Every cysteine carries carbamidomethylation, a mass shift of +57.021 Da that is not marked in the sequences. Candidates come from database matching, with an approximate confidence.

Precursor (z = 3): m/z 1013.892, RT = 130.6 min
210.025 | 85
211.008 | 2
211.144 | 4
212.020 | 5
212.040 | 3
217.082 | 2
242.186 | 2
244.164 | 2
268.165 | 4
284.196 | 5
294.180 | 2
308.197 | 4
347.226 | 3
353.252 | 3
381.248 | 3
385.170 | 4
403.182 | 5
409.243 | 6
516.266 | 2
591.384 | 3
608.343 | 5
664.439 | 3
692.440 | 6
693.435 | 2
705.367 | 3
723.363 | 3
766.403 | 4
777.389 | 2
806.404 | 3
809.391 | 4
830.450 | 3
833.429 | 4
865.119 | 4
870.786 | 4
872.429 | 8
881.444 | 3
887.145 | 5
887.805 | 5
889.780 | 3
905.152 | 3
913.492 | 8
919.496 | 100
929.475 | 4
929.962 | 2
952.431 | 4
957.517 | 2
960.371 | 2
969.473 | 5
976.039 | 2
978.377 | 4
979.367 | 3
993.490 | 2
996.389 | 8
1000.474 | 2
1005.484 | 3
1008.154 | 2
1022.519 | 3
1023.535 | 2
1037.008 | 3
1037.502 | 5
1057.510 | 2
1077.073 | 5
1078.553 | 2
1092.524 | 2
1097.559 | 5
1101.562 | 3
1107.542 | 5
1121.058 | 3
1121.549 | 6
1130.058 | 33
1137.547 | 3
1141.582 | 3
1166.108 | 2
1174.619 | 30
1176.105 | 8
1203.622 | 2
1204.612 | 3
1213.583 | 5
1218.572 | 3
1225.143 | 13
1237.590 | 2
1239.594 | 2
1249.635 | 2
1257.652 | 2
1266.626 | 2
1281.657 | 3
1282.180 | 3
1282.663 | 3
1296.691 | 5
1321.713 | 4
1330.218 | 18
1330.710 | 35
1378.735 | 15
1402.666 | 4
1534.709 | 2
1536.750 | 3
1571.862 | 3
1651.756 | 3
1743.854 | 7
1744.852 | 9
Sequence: LGLPPLTPEQQEALQKAKKYAMEQSIK
Confidence: 90%
PTMs: none; Theoretical neutral mass: 3038.6474 Da; Cleavages seen: 9 of 26; Neutral mass: 3038.654 Da; Residues the ladder does not order: L1-L3, P5-L6, P8-K16, A17-K18, A21-Q24, S25-K27
Ions assigned:
y(3)	347.226
y(7)	806.404
y(8)	969.473
y(9)	1097.559
y(11)	1296.691
y(20)++	1174.619
y(21)++	1225.143
y(23)++	1330.218
y(24)++	1378.735
y(24)+++	919.496
b(3)	284.196
b(4)	381.248
b(6)	591.384
b(7)	692.440
y(2)-H2O	242.186
y(8)-NH3	952.431
y(20)-NH3++	1166.108
y(23)-NH3++	1321.713
a(4)	353.252
a(7)	664.439
y(23)++ M+1	1330.710

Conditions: Species listed for the study: Homo sapiens and Mus musculus. The protein sample was treated with trypsin for digestion. The instrument used was Q Exactive.